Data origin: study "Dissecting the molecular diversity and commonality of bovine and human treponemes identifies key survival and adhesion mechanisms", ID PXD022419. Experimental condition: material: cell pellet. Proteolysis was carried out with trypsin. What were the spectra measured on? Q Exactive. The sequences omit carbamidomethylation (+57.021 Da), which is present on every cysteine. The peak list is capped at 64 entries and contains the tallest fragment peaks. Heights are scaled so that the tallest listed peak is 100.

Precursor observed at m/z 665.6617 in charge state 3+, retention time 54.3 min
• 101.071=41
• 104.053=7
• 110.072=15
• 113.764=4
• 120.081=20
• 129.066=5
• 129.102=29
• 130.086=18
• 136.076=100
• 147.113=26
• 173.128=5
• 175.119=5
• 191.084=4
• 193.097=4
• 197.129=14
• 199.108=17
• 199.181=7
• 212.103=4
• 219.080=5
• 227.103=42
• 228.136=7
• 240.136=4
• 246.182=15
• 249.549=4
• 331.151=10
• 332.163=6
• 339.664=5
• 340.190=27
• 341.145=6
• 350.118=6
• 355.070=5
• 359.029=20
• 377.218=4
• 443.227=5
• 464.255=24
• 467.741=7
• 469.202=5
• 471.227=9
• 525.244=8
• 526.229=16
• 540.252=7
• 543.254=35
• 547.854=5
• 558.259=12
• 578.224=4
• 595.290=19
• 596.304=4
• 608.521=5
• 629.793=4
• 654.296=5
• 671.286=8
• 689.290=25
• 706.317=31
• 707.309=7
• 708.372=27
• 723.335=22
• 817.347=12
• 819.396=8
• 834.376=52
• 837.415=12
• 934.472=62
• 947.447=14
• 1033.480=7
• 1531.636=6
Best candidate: KQDNGYQINPEIMSMVK
Certainty: 0.99
Alternative assignments: none
Modifications: none
Chemical formula: C85H139N23O28S2
Matched intensity: 77%
Backbone bonds with an ion: 12 of 16
Observed mass: 1993.963 Da
Order not fixed by the main ion series: K1-G5
Fragment ions: 136.076 is Imm-Y, 934.472 is y8+, 834.376 is b7+, 227.103 is internal PE, 101.071 is Imm-Q, 543.254 is b5+, 706.317 is b6+, 129.102 is y1-H2O+, 708.372 is y6+, 147.113 is y1+, 689.290 is b6-NH3+, 464.255 is y4+, 120.081 is b2-H2O++, 595.290 is y5+, 130.086 is y1-NH3+, 199.108 is internal PE-CO, 526.229 is b5-NH3+, 246.182 is y2+, 947.447 is b8+, 558.259 is internal PEIMS, 837.415 is y7+, 817.347 is b7-NH3+, 471.227 is internal PEIM, 819.396 is y7-H2O+, 525.244 is b5-H2O+, 228.136 is internal IN, 467.741 is y8++, 104.053 is Imm-M, 332.163 is internal IMS, 350.118 is internal MSM, 341.145 is internal NPE, 469.202 is b4-NH3+, 219.080 is internal MS, 212.103 is internal NP, 240.136 is b2-NH3+, 377.218 is y3+, 191.084 is internal MS-CO